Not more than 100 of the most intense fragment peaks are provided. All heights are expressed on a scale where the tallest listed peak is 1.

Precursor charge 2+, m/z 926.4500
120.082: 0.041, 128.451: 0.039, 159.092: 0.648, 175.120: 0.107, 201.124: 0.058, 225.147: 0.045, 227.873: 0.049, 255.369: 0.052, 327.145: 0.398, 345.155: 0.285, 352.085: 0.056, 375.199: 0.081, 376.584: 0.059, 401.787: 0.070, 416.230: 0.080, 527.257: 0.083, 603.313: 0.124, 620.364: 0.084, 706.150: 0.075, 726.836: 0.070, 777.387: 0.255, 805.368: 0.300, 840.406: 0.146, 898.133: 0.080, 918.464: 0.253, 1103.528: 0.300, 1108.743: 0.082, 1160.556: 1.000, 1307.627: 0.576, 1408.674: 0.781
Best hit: GTWVTFGGQISDEVAER, probability 99%
Precursor mass error: +3.0 ppm; Share of listed intensity explained: 80%; Source protein: Voltage-gated potassium channel subunit beta-1 (KCNAB1, Q14722); Location: 107-123; Organism: Homo sapiens; Neutral mass: 1850.885 Da
Peaks accounted for: imm F at 120.082 | imm W at 159.092 | y1 at 175.120 | internal VT at 201.124 | b3-H2O at 327.145 | b3 at 345.155 | y3 at 375.199 | b5-H2O at 527.257 | y5 at 603.313 | y7 at 805.368 | y8 at 918.464 | y10 at 1103.528 | y11 at 1160.556 | y12 at 1307.627 | y13 at 1408.674

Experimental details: Sample origin: Homo sapiens. Dissociation method: HCD.